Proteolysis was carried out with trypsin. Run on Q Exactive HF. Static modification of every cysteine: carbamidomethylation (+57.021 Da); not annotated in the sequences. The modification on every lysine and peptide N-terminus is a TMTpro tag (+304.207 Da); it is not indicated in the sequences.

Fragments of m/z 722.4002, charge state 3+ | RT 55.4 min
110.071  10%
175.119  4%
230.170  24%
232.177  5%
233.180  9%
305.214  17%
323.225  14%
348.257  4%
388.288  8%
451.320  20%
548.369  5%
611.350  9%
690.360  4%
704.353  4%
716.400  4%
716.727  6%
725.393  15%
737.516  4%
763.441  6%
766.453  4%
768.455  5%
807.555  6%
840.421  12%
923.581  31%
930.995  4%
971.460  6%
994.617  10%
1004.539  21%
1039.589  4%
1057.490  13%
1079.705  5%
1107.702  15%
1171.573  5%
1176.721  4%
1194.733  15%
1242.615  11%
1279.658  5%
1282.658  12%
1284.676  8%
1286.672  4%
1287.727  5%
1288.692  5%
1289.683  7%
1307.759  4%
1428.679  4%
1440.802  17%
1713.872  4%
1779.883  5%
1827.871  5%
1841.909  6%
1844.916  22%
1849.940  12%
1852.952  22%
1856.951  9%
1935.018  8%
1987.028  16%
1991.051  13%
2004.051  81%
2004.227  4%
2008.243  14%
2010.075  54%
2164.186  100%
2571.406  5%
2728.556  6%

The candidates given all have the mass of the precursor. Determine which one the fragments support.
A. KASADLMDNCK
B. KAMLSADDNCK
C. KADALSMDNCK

C, i.e. KADALSMDNCK. The number of matched b and y ions is 9 for A, 7 for B and 14 for C.

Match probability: 0.99
Assignments: b3 923.581; y1 451.320; cleaved tag 305.214; b8 1440.802; y3 725.393; b5 1107.702; b6 1194.733; y4 840.421; y8 1242.615; b4 994.617; y2 611.350; y5 971.460; p-NH3+++ 716.727; a5 1079.705; y7 1171.573; p-H2O+++ 716.400; b6-H2O 1176.721; b7-H2O 1307.759; b1 737.516; y10 1428.679